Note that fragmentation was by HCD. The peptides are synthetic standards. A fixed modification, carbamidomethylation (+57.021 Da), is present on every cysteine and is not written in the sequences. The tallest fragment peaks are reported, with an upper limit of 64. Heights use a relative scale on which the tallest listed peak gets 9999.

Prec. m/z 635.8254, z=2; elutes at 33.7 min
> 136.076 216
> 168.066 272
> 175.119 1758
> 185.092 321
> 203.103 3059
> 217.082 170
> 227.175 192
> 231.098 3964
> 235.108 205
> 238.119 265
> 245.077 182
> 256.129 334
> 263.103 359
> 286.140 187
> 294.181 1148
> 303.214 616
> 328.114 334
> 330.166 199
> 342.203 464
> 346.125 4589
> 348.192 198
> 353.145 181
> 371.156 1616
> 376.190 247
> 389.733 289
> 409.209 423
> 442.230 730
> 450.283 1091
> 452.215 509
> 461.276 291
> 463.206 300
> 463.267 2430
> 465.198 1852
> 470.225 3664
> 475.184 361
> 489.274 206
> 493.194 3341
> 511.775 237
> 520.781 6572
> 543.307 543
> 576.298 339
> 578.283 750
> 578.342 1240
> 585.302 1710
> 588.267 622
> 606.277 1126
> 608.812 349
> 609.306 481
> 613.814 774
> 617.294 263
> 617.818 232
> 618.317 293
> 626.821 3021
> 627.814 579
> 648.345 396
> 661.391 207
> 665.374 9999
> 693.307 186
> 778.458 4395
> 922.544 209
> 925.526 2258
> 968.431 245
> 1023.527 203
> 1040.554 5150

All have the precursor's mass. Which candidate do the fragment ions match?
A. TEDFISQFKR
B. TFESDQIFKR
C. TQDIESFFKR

A fits best.

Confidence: 99%
Fragment annotation: y1 = 175.119, a2 = 203.103, internal ED-CO = 217.082, b2 = 231.098, internal DF-CO = 235.108, internal ED = 245.077, internal DF = 263.103, y2 = 303.214, b3-H2O = 328.114, b3 = 346.125, internal FIS = 348.192, internal DFI = 376.190, y6²⁺ = 389.733, y3 = 450.283, y7²⁺ = 463.267, a4 = 465.198, b4-H2O = 475.184, b4 = 493.194, y8-H2O²⁺ = 511.775, y8²⁺ = 520.781, y9-H2O²⁺ = 576.298, a5 = 578.283, y4 = 578.342, y9²⁺ = 585.302, b5-H2O = 588.267, b5 = 606.277, p-H2O²⁺ = 626.821, y5-NH3 = 648.345, y5 = 665.374, b6 = 693.307, y6 = 778.458, y7 = 925.526, b8 = 968.431, y8-NH3 = 1023.527, y8 = 1040.554